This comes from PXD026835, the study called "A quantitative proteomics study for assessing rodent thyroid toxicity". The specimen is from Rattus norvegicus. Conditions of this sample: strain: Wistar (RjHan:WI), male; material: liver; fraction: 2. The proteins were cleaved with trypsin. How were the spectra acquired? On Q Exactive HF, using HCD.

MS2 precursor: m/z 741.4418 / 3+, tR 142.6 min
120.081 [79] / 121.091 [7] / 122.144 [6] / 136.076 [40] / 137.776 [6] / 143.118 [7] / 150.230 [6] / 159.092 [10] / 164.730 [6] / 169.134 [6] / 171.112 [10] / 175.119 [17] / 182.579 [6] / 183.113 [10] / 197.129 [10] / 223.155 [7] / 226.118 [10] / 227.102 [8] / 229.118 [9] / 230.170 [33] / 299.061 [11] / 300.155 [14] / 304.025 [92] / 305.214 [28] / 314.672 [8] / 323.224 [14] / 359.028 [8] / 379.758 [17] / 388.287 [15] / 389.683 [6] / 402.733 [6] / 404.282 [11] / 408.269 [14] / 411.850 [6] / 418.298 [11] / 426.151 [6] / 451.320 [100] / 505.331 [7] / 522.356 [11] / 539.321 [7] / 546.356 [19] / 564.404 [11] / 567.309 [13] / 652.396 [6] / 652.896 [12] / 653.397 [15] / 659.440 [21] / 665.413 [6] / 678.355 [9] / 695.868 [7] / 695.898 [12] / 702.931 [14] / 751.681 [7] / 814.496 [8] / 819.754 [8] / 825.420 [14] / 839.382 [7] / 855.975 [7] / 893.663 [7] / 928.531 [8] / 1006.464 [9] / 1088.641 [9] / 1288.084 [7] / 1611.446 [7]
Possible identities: {"(tmtpro)-AAVIVGC(cam)IGVIAEVDK(tmtpro)": "strong, 90%"}
Modified residues: a TMTpro tag on the N-terminus, carbamidomethylation on C7 and a TMTpro tag on K16; Precursor error: +1.6 ppm; Matched intensity: 20%; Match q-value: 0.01; Protein: Urocanate hydratase (Uroc1, D3ZIC2); Position in protein: 259-274; Organism: Rattus norvegicus; Neutral mass: 2221.304 Da; Residues the ladder does not order: A1-V3, V5-I8, V10-E13, V14-D15
Assigned peaks:
mz,ion
305.214,whole tag
451.320,y1
539.321,y7 2+
546.356,b3
659.440,b4
665.413,y3
1088.641,b8